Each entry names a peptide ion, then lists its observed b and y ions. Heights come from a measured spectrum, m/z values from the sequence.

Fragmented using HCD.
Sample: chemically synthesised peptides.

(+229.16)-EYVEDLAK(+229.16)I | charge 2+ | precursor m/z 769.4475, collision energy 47
359.213:100% b1, 489.360:13% y2, 522.276:51% b2, 560.397:14% y3, 621.345:17% b3, 673.481:8% y4, 750.387:11% b4, 788.508:2% y5, 865.414:45% b5, 917.551:1% y6,
978.498:6% b6, 1049.535:2% b7

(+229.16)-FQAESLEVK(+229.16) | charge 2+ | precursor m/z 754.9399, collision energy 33
376.276:100% y1, 377.239:71% b1, 475.344:70% y2, 505.297:67% b2, 576.334:38% b3, 604.387:38% y3, 705.377:62% b4, 717.471:23% y4, 792.409:31% b5, 804.503:56% y5,
905.493:34% b6, 933.545:34% y6, 1004.583:41% y7, 1034.536:61% b7, 1132.641:35% y8, 1133.604:47% b8

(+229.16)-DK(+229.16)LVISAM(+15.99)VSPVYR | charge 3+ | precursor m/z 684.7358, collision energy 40
175.119:40% y1, 267.655:2% y4(2+), 338.182:6% y2, 345.197:22% b1, 351.731:31% b2(2+), 408.273:76% b3(2+), 437.251:3% y3, 457.807:100% b4(2+), 514.349:39% b5(2+), 534.303:27% y4,
557.865:48% b6(2+), 593.384:41% b7(2+), 621.336:24% y5, 666.902:12% b8(2+), 702.455:7% b2, 716.436:2% b9(2+), 720.404:21% y6, 759.952:3% b10(2+), 815.539:13% b3, 867.439:2% y7,
914.608:13% b4, 1025.508:4% y9, 1027.692:6% b5, 1114.724:5% b6, 1185.761:3% b7